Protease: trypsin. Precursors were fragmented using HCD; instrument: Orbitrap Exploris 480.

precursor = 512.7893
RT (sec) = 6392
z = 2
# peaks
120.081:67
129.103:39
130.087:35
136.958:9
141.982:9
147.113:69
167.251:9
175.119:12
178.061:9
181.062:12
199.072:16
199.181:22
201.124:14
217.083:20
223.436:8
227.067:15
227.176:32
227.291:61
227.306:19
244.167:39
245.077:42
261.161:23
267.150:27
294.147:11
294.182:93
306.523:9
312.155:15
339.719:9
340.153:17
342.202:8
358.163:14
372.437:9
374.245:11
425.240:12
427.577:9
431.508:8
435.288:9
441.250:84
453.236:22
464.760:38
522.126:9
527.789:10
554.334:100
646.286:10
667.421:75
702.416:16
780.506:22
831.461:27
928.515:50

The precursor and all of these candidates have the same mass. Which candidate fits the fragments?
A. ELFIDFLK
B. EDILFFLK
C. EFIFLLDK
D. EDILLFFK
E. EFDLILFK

EDILLFFK, option D. Match counts for b and y ions: 1 for A, 6 for B, 1 for C, 8 for D and 2 for E.

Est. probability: 99%
Fragment matches: 120.08 [imm(F)] | 129.10 [y1-H2O] | 130.09 [y1-NH3] | 147.11 [y1] | 199.18 [internal IL-CO] | 217.08 [a2] | 227.07 [b2-H2O] | 227.18 [internal IL] | 245.08 [b2] | 261.16 [internal LF] | 294.18 [y2] | 340.15 [b3-H2O] | 342.20 [internal DIL] | 358.16 [b3] | 374.25 [internal LLF] | 441.25 [y3] | 453.24 [b4-H2O] | 554.33 [y4] | 667.42 [y5] | 780.51 [y6]